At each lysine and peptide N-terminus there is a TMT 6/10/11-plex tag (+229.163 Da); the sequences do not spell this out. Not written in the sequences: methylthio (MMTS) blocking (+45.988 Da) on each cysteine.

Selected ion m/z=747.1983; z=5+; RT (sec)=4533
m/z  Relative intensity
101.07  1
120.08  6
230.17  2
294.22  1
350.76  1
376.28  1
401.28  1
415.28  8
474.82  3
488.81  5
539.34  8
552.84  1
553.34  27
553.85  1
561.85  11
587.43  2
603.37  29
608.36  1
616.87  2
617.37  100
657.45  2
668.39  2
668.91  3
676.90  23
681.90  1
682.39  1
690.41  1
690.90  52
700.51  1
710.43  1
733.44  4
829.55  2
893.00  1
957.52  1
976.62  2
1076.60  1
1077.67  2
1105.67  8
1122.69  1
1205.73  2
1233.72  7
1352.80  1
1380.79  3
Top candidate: SKIVEYLQSYDEITAM[Oxidation]TGDGVNDAPALK
Estimated confidence: possible
Other candidates: none
Fragment assignments: imm. Q (101.07) | whole tag (230.17) | y1 (376.28) | y4 (657.45) | b8 2+ (710.43) | b11 2+ (893.00) | b12 2+ (957.52)

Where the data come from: The sample comes from Mus musculus. Recorded for this sample: strain: C57BL/6J; material: quadriceps muscle; extract: TiO2 phosphopeptide enrichment (acetyl-lysine flow-through); sex: female; mixed groups: young, aged, aged + Corylin, pooled reference. Protease for the digest: trypsin. The measurements were made on Orbitrap Fusion Lumos.